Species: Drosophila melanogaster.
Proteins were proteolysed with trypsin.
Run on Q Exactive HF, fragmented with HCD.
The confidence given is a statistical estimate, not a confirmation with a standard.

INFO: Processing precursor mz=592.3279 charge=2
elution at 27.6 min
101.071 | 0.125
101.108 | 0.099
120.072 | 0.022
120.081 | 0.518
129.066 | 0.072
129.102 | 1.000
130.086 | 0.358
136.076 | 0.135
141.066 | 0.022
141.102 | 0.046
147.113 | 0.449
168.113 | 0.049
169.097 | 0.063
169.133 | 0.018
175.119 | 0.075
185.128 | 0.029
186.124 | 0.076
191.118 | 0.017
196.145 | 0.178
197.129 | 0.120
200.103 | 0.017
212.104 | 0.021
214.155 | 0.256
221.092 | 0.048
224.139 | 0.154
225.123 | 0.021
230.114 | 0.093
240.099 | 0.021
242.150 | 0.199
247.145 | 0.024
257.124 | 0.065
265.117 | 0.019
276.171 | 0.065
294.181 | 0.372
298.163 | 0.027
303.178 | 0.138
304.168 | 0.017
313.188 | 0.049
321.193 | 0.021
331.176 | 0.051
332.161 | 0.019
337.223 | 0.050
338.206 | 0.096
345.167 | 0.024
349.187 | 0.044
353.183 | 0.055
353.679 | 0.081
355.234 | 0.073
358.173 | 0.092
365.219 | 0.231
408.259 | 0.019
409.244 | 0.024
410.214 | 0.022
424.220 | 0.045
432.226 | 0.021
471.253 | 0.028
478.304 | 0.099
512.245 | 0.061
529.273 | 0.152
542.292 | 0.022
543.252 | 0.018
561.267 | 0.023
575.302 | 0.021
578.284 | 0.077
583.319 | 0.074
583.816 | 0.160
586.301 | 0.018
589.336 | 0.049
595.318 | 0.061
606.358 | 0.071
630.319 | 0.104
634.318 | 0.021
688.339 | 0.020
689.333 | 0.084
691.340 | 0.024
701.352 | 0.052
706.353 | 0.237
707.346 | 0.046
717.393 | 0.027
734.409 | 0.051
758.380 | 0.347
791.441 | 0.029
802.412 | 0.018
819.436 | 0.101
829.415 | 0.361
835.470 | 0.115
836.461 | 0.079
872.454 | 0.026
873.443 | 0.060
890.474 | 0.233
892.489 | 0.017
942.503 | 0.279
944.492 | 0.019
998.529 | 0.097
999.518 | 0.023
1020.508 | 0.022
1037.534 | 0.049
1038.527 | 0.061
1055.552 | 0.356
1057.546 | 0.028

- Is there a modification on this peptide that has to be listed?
  No.

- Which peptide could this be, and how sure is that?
  QLLAGATPEQR - confident

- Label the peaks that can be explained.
  101.071: a1, 175.119: y1, 200.103: int(AGA), 212.104: int(GAT-H2O), 214.155: a2, 224.139: b2-H2O, 225.123: b2-NH3, 230.114: int(GAT), 242.150: b2, 303.178: y2, 313.188: int(LAGA), 337.223: b3-H2O, 338.206: b3-NH3, 355.234: b3, 408.259: b4-H2O, 409.244: b4-NH3, 512.245: y4-NH3, 529.273: y4, 583.319: precursor-H2O^2, 583.816: precursor-NH3^2, 630.319: y5, 701.352: y6, 758.380: y7, 829.415: y8, 942.503: y9